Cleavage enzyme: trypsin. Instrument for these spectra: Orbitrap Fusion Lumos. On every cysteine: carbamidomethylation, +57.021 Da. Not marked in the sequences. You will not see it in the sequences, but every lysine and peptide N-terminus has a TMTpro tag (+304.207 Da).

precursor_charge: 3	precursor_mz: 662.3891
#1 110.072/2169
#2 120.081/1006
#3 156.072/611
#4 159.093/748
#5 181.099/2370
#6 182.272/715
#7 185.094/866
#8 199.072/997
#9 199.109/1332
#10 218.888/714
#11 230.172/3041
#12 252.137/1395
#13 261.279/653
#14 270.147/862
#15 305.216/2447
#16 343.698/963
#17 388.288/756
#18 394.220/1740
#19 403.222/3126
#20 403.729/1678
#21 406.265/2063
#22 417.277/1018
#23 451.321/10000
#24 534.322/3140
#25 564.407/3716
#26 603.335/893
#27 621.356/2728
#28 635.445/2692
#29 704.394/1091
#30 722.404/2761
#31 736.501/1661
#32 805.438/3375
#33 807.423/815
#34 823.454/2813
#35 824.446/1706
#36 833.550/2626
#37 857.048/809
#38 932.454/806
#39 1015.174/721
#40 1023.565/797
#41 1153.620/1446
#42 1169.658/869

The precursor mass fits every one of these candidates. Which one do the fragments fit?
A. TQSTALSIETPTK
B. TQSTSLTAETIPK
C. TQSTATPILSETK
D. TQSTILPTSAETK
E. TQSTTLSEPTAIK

E, i.e. TQSTTLSEPTAIK. Matched b and y fragment ions: 5 for A, 6 for B, 5 for C, 5 for D and 11 for E.

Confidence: confident, 99%
Ions assigned: [(181.099, "int(PT-H2O)"), (199.109, "int(PT)"), (252.137, "int(PTA-H2O)"), (270.147, "int(PTA)"), (305.216, "whole tag"), (403.222, "int(STTL)"), (406.265, "b1+"), (417.277, "y5++"), (451.321, "y1+"), (534.322, "b2+"), (564.407, "y2+"), (621.356, "b3+"), (635.445, "y3+"), (704.394, "b4-H2O+"), (722.404, "b4+"), (805.438, "b5-H2O+"), (823.454, "b5+"), (833.550, "y5+"), (1023.565, "b7+")]